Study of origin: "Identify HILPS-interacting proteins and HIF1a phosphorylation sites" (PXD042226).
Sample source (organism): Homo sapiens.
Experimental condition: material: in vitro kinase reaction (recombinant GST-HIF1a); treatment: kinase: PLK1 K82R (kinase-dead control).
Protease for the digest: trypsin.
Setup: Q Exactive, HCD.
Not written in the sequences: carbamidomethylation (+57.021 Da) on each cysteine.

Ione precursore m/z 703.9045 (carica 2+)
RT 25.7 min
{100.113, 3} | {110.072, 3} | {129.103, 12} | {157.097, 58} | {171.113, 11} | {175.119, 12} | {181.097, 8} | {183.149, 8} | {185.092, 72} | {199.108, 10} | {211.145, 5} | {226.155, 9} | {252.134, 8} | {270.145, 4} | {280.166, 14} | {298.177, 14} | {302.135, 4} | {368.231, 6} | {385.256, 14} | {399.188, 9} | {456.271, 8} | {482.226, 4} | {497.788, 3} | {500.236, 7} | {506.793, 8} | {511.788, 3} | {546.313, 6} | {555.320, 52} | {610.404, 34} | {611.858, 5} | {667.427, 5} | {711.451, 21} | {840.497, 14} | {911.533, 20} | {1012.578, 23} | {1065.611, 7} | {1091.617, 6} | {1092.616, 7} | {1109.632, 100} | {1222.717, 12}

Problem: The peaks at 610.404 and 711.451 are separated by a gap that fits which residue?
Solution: Observed difference: 101.047. Matching residue: threonine (T). Residue mass: 101.048.

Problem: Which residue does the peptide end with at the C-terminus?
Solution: R, that is, arginine.

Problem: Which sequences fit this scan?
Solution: SPLPTAETPKPLR
P(correct): 99%

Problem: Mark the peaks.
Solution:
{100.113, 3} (?) | {110.072, 3} (?) | {129.103, 12} (?) | {157.097, 58} (a2) | {171.113, 11} (internal-PT-28) | {175.119, 12} (y1) | {181.097, 8} (internal-PT-18) | {183.149, 8} (internal-PL-28) | {185.092, 72} (b2) | {199.108, 10} (internal-PT) | {211.145, 5} (internal-PL) | {226.155, 9} (internal-PK) | {252.134, 8} (internal-PTA-18) | {270.145, 4} (internal-PTA) | {280.166, 14} (b3-18) | {298.177, 14} (b3) | {302.135, 4} (internal-TAE) | {368.231, 6} (y3-17) | {385.256, 14} (y3) | {399.188, 9} (internal-PTAE) | {456.271, 8} (y8^2+) | {482.226, 4} (?) | {497.788, 3} (y9-18^2+) | {500.236, 7} (internal-PTAET) | {506.793, 8} (y9^2+) | {511.788, 3} (?) | {546.313, 6} (y10-18^2+) | {555.320, 52} (y10^2+) | {610.404, 34} (y5) | {611.858, 5} (y11^2+) | {667.427, 5} (?) | {711.451, 21} (y6) | {840.497, 14} (y7) | {911.533, 20} (y8) | {1012.578, 23} (y9) | {1065.611, 7} (?) | {1091.617, 6} (y10-18) | {1092.616, 7} (y10-17) | {1109.632, 100} (y10) | {1222.717, 12} (y11)